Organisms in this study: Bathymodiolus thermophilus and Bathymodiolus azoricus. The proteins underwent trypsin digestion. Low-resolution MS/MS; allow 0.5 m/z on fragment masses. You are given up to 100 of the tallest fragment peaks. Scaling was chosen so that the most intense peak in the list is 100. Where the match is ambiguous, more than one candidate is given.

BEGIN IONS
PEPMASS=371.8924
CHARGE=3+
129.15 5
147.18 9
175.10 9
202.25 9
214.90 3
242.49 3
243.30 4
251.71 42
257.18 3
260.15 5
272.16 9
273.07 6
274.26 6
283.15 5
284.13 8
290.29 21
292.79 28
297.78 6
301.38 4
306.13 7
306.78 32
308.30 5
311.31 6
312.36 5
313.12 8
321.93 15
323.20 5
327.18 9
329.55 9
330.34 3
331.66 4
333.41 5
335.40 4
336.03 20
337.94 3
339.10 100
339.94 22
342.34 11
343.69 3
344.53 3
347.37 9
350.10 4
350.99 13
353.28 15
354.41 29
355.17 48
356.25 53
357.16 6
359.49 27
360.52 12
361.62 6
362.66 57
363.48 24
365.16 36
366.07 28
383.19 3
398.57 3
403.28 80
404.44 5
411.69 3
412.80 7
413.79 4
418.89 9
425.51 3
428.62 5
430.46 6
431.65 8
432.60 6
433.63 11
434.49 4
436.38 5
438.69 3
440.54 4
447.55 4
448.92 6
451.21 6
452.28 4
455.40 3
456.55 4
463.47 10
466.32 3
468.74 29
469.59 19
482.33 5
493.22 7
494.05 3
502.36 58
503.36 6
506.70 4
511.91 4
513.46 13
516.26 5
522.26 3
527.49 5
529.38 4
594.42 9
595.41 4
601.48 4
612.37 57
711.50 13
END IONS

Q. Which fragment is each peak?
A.
y3 403.28
y4 502.36
b6 612.37
b7^2 356.25
y4^2 251.71
b6^2 306.78
y2 290.29
b5 513.46
b7 711.50
y6^2 350.99
y8^2 463.47
b7-18^2 347.37
y3^2 202.25
y2-18 272.16
y1 175.10
b6-18 594.42
y4 iso1 503.36
y3 iso1 404.44
y5 601.48

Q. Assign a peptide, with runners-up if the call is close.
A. TSKPVVVIDR [99%]